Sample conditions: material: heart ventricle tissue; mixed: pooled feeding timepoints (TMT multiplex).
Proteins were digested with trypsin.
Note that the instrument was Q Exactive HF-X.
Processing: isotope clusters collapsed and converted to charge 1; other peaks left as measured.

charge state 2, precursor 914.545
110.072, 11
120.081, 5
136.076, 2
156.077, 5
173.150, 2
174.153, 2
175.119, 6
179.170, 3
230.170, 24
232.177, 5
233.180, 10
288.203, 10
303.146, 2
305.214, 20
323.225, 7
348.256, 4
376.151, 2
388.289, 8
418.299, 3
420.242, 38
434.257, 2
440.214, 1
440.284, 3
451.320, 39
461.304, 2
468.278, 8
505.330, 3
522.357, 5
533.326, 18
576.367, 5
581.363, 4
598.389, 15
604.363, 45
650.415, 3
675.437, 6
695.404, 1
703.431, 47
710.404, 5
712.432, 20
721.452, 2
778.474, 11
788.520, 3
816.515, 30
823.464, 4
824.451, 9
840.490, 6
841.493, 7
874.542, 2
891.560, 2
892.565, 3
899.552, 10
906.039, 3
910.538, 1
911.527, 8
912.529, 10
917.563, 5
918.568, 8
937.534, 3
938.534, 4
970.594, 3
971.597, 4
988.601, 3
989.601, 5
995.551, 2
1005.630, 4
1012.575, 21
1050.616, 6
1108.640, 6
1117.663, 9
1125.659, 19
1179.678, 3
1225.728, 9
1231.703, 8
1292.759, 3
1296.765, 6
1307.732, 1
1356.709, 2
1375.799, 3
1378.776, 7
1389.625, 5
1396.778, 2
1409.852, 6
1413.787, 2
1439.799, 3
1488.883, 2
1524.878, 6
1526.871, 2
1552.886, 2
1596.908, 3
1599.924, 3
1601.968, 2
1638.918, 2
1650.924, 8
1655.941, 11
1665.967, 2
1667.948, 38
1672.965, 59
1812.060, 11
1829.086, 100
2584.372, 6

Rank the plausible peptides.
(+304.21)-DLAVLTAQNFK(+304.21)
How sure: 99%

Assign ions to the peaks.
y1 451.320
y2 598.389
y3 712.432
y4 840.490
y5 911.527
y6 1012.575
y7 1125.659
b1 420.242
b2 533.326
b3 604.363
b4 703.431
b5 816.515
b6 917.563
b7 988.601
y2-NH3 581.363
y3-NH3 695.404
y4-NH3 823.464
y6-NH3 995.551
y7-NH3 1108.640
b6-H2O 899.552
b7-H2O 970.594
a2 505.330
a3 576.367
a4 675.437
a5 788.520
precursor-NH3 2+ 906.039
Imm-F 120.081
intact tag 305.214
y5 M+1 912.529
b7-H2O M+1 971.597

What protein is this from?
Alanyl-tRNA editing protein Aarsd1 isoform X1 (AARSD1, A0A9F2PME3), residues 294 to 304.

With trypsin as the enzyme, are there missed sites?
The peptide contains none.

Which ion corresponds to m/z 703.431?
At m/z 703.431 the ion is b4, which denotes the first 4 residues (DLAV), charge 1+.

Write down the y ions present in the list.
y1, y2, y3, y4, y5, y6 and y7.